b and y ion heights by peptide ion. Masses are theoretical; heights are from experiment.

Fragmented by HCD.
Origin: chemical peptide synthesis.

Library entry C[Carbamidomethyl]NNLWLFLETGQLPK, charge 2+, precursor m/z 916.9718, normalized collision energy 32
147.113  13.3 y1+ | 244.166  41.7 y2+ | 275.081  50.0 b2+
357.250  15.1 y3+ | 389.124  100.0 b3+ | 502.208  53.4 b4+
542.330  14.2 y5+ | 643.377  36.0 y6+ | 688.287  14.5 b5+
772.420  18.7 y7+ | 885.504  33.1 y8+ | 1032.572  73.9 y9+
1145.656  66.0 y10+ | 1331.736  53.5 y11+

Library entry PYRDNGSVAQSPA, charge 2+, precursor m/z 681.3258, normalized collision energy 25
187.108  100.0 y2+ | 274.140  44.9 y3+ | 395.678  1.3 b7++
402.198  4.0 y4+ | 445.212  4.4 b8++ | 473.235  4.7 y5+
480.730  4.9 b9++ | 532.251  2.6 b4+ | 544.760  27.9 b10++
588.276  39.5 b11++ | 636.802  5.5 b12++ | 790.348  4.1 b7+
889.416  19.7 b8+ | 960.453  22.3 b9+ | 1088.512  41.9 b10+
1175.544  63.1 b11+

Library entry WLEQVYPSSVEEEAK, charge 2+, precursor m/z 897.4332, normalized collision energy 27
147.113  1.7 y1+ | 218.150  3.5 y2+ | 300.171  18.9 b2+
347.193  1.6 y3+ | 429.213  12.9 b3+ | 476.235  4.4 y4+
488.235  3.1 y9++ | 557.272  13.8 b4+ | 569.767  1.7 y10++
605.278  5.6 y5+ | 656.340  18.5 b5+ | 704.346  1.4 y6+
747.852  2.1 y13++ | 804.394  1.1 y14++ | 819.404  10.8 b6+
878.410  4.6 y8+ | 975.463  100.0 y9+ | 1138.526  86.3 y10+
1237.595  26.6 y11+ | 1365.653  12.3 y12+ | 1494.696  19.4 y13+
1607.780  2.5 y14+

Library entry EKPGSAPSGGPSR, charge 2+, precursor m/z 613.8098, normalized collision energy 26
175.119  0.3 y1+ | 258.145  3.5 b2+ | 355.198  0.6 b3+
412.219  0.6 b4+ | 416.225  0.3 y4+ | 473.247  0.5 y5+
485.241  100.0 y11++ | 499.251  1.8 b5+ | 549.289  6.3 y12++
570.288  4.0 b6+ | 657.331  17.1 y7+ | 728.369  4.8 y8+
815.401  3.2 y9+ | 872.422  4.4 y10+ | 969.475  80.5 y11+

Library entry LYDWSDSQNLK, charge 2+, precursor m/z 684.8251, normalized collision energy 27
147.113  5.3 y1+ | 260.197  3.5 y2+ | 277.155  33.5 b2+
374.240  7.4 y3+ | 392.182  47.5 b3+ | 489.238  3.7 y8++
502.298  3.2 y4+ | 546.751  1.2 y9++ | 578.261  4.8 b4+
589.330  17.8 y5+ | 628.283  4.8 y10++ | 665.293  2.4 b5+
704.357  22.1 y6+ | 780.320  0.8 b6+ | 791.389  67.0 y7+
867.352  0.4 b7+ | 977.469  41.5 y8+ | 995.411  0.6 b8+
1092.496  100.0 y9+ | 1109.453  0.9 b9+ | 1222.537  1.0 b10+
1255.559  12.0 y10+

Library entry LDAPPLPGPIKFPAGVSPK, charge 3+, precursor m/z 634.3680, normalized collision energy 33
147.113  8.4 y1+ | 229.118  68.5 b2+ | 244.166  25.4 y2+
300.155  17.0 b3+ | 328.192  21.4 y7++ | 331.198  12.5 y3+
397.208  3.6 b4+ | 401.727  6.3 y8++ | 487.287  4.1 y5+
558.325  7.5 y6+ | 570.842  3.4 y11++ | 599.353  2.5 y12++
647.880  89.5 y13++ | 655.377  41.0 y7+ | 704.422  7.2 y14++
752.948  63.1 y15++ | 801.474  100.0 y16++ | 836.993  22.7 y17++
894.506  14.2 y18++ | 930.541  7.3 y9+ | 1140.678  3.3 y11+
1197.699  4.0 y12+ | 1294.752  21.3 y13+

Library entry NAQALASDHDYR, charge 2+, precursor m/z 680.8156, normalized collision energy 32
175.119  7.2 y1+ | 186.087  22.7 b2+ | 314.146  63.0 b3+
338.182  100.0 y2+ | 385.183  45.1 b4+ | 396.667  3.1 y6++
432.186  5.6 y7++ | 453.209  5.7 y3+ | 488.728  7.1 y8++
498.267  6.4 b5+ | 524.246  7.2 y9++ | 569.304  2.6 b6+
588.276  9.0 y10++ | 590.268  50.0 y4+ | 593.760  0.8 b11++
623.794  6.5 y11++ | 705.295  12.9 y5+ | 792.327  52.8 y6+
863.364  97.5 y7+ | 908.422  1.2 b9+ | 976.448  70.8 y8+
1023.449  9.6 b10+ | 1047.485  77.8 y9+ | 1175.544  17.1 y10+
1186.512  0.6 b11+ | 1246.581  0.5 y11+

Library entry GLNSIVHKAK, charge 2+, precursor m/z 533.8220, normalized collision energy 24
147.113  38.2 y1+ | 171.113  36.2 b2+ | 218.150  25.0 y2+
285.156  22.8 b3+ | 346.245  25.6 y3+ | 372.188  18.9 b4+
391.748  58.8 y7++ | 448.769  100.0 y8++ | 460.769  8.1 b9++
483.304  43.7 y4+ | 582.372  88.9 y5+ | 695.456  45.4 y6+
721.399  15.6 b7+ | 782.488  56.8 y7+ | 849.494  26.4 b8+
896.531  59.1 y8+ | 920.531  39.0 b9+

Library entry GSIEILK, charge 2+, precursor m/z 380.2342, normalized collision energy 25
145.061  26.4 b2+ | 147.113  25.3 y1+ | 258.145  2.9 b3+
260.197  25.0 y2+ | 308.207  25.5 y5++ | 351.723  7.3 y6++
373.281  26.4 y3+ | 387.187  5.1 b4+ | 500.271  2.8 b5+
502.324  100.0 y4+ | 613.356  0.3 b6+ | 615.408  75.8 y5+
702.440  1.9 y6+

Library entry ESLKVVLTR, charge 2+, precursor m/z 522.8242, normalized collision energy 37
175.119  14.7 y1+ | 217.082  12.0 b2+ | 276.167  6.2 y2+
330.166  1.2 b3+ | 358.245  11.1 y6++ | 389.251  16.9 y3+
414.787  2.7 y7++ | 458.303  5.4 y8++ | 488.319  65.4 y4+
557.329  4.0 b5+ | 587.388  100.0 y5+ | 656.398  0.9 b6+
715.482  46.3 y6+ | 769.482  0.3 b7+ | 828.567  9.5 y7+
870.529  0.2 b8+ | 915.599  2.0 y8+

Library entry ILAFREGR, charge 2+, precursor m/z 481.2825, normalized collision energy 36
175.119  100.0 y1+ | 227.175  79.8 b2+ | 232.140  89.9 y2+
298.213  16.7 b3+ | 332.680  8.2 y5++ | 361.183  25.0 y3+
365.716  46.6 b6++ | 368.198  36.8 y6++ | 424.741  67.8 y7++
601.382  18.9 b5+ | 664.353  6.3 y5+ | 730.425  95.3 b6+
735.390  35.6 y6+ | 787.446  19.1 b7+ | 848.474  7.5 y7+

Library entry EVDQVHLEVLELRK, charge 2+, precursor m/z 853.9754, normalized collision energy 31
147.113  1.6 y1+ | 229.118  11.1 b2+ | 303.214  8.2 y2+
344.145  6.4 b3+ | 416.298  39.9 y3+ | 472.204  38.8 b4+
525.267  3.9 b9++ | 545.341  16.6 y4+ | 568.843  39.3 y9++
571.272  20.9 b5+ | 618.377  10.0 y10++ | 658.425  22.0 y5+
682.406  17.3 y11++ | 708.331  31.8 b6+ | 739.920  28.5 y12++
757.493  29.0 y6+ | 780.923  30.4 b13++ | 789.454  7.9 y13++
821.415  21.5 b7+ | 886.536  59.7 y7+ | 950.458  15.6 b8+
999.620  62.6 y8+ | 1049.526  8.4 b9+ | 1136.679  100.0 y9+
1162.610  5.1 b10+ | 1235.747  18.5 y10+ | 1291.653  8.3 b11+
1363.806  3.0 y11+ | 1404.737  2.4 b12+ | 1478.833  5.5 y12+